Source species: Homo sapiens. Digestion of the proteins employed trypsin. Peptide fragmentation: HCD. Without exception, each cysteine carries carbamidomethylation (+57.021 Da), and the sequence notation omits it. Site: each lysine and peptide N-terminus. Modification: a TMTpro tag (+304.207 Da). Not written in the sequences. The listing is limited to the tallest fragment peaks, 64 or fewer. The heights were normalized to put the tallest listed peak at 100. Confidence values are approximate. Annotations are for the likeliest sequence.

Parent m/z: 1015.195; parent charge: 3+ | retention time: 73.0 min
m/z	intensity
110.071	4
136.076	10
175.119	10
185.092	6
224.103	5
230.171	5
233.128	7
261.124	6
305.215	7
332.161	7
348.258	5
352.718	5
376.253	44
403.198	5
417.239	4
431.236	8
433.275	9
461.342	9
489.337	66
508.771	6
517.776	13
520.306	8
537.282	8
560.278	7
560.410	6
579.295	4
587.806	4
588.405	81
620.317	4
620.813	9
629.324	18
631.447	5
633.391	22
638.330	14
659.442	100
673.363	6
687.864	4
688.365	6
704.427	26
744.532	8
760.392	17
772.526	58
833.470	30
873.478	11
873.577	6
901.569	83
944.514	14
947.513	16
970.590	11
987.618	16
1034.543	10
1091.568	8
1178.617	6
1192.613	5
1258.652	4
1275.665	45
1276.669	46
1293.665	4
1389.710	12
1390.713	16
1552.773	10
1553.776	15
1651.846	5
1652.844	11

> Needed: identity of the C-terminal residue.
That is arginine (R).

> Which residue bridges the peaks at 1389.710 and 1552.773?
The gap comes to 163.063. The residue that fits is tyrosine (Y), residue mass 163.063.

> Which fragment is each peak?
1276.67	y11 iso1
1275.67	y11
833.47	b5
704.43	b4
633.39	b3
760.39	y6
1390.71	y12 iso1
947.51	b6
1553.78	y13 iso1
944.51	y8
1389.71	y12
873.48	y7
1552.77	y13
175.12	y1
1034.54	b7
136.08	imm(Y)
433.28	b1
431.24	y3
1091.57	b8
520.31	b2
305.22	tag ion
332.16	int PYA
560.28	y4
1178.62	y10
673.36	y5
1192.61	b9
1651.85	y14
403.20	int PYAA
1293.67	b10
1258.65	y11-NH3

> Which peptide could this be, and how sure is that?
QSLAENSGTTVVYNPYAALSIEQQR
Est. probability: 0.99